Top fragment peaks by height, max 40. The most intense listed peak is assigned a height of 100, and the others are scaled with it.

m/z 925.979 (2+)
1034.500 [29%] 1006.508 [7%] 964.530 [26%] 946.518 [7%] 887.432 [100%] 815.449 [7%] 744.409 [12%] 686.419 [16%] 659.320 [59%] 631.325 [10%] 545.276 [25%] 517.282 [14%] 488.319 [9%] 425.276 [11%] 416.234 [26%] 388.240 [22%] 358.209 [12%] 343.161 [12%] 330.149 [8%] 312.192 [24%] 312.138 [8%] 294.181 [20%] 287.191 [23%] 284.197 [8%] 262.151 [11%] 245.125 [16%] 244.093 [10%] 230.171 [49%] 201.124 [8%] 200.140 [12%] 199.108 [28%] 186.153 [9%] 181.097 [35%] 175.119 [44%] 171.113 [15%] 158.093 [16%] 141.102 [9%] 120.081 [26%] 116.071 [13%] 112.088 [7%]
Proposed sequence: (tmt)-GEENIDFMPTILSR
P(correct): 99%
Formula: C78[13C]4H132N19[15N]O26S; Calculated monoisotopic mass: 1849.9447 Da; Explained intensity: 91%; Measured neutral mass: 1849.943 Da
Fragment matches:
1034.500 [29%] [b7] 1006.508 [7%] [a7] 964.530 [26%] [y8] 946.518 [7%] [y8-H2O] 887.432 [100%] [b6] 815.449 [7%] [n/a] 744.409 [12%] [n/a] 686.419 [16%] [y6] 659.320 [59%] [b4] 631.325 [10%] [a4] 545.276 [25%] [b3] 517.282 [14%] [a3] 488.319 [9%] [y4] 425.276 [11%] [internal-PTIL] 416.234 [26%] [b2] 388.240 [22%] [a2] 358.209 [12%] [y3-NH3] 343.161 [12%] [internal-NID] 330.149 [8%] [internal-MPT] 312.192 [24%] [internal-PTI] 312.138 [8%] [internal-MPT-H2O] 294.181 [20%] [internal-PTI-H2O] 287.191 [23%] [b1] 284.197 [8%] [n/a] 262.151 [11%] [y2] 245.125 [16%] [y2-NH3] 244.093 [10%] [internal-EN] 230.171 [49%] [tag ion] 201.124 [8%] [internal-LS] 200.140 [12%] [n/a] 199.108 [28%] [internal-PT] 186.153 [9%] [n/a] 181.097 [35%] [internal-PT-H2O] 175.119 [44%] [y1] 171.113 [15%] [internal-PT-CO] 158.093 [16%] [y1-NH3] 141.102 [9%] [n/a] 120.081 [26%] [immonium F] 116.071 [13%] [n/a] 112.088 [7%] [immonium R-NH3]

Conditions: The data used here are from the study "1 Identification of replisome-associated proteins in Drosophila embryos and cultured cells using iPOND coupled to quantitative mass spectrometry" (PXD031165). Sample source (organism): Drosophila melanogaster. The sample: material: whole embryos; time: 3-5 h after egg laying (post-MZT); extract: iPOND streptavidin pull-down of EdU-labelled nascent chromatin; multiplexed conditions: EdU pulse and thymidine chase replicates. Protein digestion was performed with trypsin. Fragment ions were generated by HCD.